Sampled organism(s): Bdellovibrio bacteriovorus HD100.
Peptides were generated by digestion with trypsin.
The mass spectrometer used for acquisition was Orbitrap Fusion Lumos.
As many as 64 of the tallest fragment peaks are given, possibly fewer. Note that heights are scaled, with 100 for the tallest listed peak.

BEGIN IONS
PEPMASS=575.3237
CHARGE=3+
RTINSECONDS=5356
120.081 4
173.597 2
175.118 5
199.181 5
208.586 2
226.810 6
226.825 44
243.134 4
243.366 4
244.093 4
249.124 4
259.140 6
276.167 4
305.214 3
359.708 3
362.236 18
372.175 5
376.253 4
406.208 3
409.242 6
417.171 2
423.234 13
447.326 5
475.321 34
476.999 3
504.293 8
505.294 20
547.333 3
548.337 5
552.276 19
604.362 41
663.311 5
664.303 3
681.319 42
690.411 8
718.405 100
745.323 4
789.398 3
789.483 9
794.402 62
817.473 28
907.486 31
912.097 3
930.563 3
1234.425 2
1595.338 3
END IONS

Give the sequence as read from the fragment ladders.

The uncharged mass of the precursor at m/z 575.3237 (3+) is 1722.949 Da.

The y series goes from the C-terminus, and its starting value is water plus a proton (19.018):
y1 175.118: +156.100 = R
y2 276.167: +101.049 = T
y3 423.234: +147.067 = F
y4 552.276: +129.042 = E
y5 681.319: +129.043 = E
y6 794.402: +113.083 = L/I
y7 907.486: +113.084 = L/I
Difference between MH+ and the last y ion: 816.47 = unidentified residues

b series (read from the N-terminus; start 1.007, a proton):
b1 362.236: +361.229 = G with the terminal +304.21
b2 475.321: +113.085 = L/I
b3 604.362: +129.041 = E
b4 718.405: +114.043 = N
b5 817.473: +99.068 = V
b6 930.563: +113.090 = L/I

The matched peptide reads (+304.21)-GIENVIIEEFTR and has a calculated mass of 1722.948 Da. The steps do not tell L from I, so the letters chosen there are not shown by the ladders.

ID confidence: confident
Annotated peaks: b4 = 718.405; y6 = 794.402; y5 = 681.319; b3 = 604.362; b2 = 475.321; y7 = 907.486; b5 = 817.473; y4 = 552.276; b1 = 362.236; y3 = 423.234; a5 = 789.483; a4 = 690.411; y2-NH3 = 259.140; a2 = 447.326; int. IEE = 372.175; y1 = 175.118; y5-H2O = 663.311; immonium F = 120.081; int. IE = 243.134; int. FT = 249.124; int. EN = 244.093; y2 = 276.167; y3-NH3 = 406.208; b6 = 930.563; cleaved tag = 305.214